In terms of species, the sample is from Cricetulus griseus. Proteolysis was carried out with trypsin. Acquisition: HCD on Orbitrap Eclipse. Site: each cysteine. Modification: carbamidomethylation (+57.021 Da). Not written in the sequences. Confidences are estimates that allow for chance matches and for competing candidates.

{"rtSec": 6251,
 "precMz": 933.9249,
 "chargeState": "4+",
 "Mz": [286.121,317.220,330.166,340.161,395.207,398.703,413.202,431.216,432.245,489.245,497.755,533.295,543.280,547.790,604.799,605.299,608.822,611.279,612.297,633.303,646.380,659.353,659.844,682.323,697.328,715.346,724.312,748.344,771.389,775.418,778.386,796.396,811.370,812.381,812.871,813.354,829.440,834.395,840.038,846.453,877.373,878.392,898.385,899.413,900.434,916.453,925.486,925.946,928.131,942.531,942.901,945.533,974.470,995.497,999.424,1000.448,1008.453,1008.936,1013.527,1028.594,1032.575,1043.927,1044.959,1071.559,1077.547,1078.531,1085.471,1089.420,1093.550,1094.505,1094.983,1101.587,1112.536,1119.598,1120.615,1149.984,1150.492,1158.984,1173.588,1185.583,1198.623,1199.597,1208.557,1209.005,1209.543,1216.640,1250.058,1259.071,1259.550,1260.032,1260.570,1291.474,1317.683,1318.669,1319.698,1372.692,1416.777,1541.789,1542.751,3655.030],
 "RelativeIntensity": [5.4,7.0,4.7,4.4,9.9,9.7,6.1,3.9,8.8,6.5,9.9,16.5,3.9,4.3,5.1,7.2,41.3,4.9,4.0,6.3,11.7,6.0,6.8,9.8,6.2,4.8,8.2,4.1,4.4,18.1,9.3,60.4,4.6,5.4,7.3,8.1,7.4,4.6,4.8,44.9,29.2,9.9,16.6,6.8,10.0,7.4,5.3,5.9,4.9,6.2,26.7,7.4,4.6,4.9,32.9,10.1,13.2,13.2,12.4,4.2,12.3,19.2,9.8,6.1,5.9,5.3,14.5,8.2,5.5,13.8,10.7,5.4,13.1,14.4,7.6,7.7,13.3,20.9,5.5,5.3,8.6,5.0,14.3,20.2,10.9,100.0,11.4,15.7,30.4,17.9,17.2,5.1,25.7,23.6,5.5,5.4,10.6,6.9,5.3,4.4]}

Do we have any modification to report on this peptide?
The answer is no.

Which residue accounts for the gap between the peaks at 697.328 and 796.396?
Spacing 99.068 -> valine (V), residue mass 99.068.

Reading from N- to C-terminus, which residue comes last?
Residue: lysine (K).

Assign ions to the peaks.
{"1216.64": "y12", "796.40": "b8", "846.45": "y8", "608.82": "y12²⁺", "999.42": "b19-H2O²⁺", "877.37": "b17²⁺", "942.90": "b18²⁺", "1317.68": "y13", "1158.98": "b22²⁺", "1043.93": "b20²⁺", "775.42": "y7", "533.30": "y5", "1085.47": "b21-H2O²⁺", "1119.60": "y11", "1150.49": "b22-NH3²⁺", "1032.58": "y10", "646.38": "y6", "1250.06": "b24-H2O²⁺", "1416.78": "y14", "497.76": "b10²⁺", "395.21": "internal HSAV", "682.32": "b14-NH3²⁺", "398.70": "b8²⁺", "778.39": "b8-H2O", "432.25": "y4", "1198.62": "y12-H2O", "1149.98": "b22-H2O²⁺", "945.53": "y9", "829.44": "y8-NH3", "916.45": "y18-NH3²⁺", "812.87": "b16²⁺", "605.30": "b12²⁺ iso1", "317.22": "y3", "489.25": "b10-NH3²⁺", "633.30": "b13²⁺", "697.33": "b7", "413.20": "internal PTVD", "659.35": "y13²⁺", "1093.55": "b11", "1101.59": "y11-H2O", "604.80": "b12²⁺", "1199.60": "y12-NH3", "330.17": "internal TEV", "340.16": "b7-H2O²⁺", "748.34": "b15²⁺", "431.22": "internal TEVT"}

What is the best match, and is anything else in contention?
KTGDHSAVPTVDGDDEEMMATEVTPSSVAELTDLGK
Estimated confidence: 99%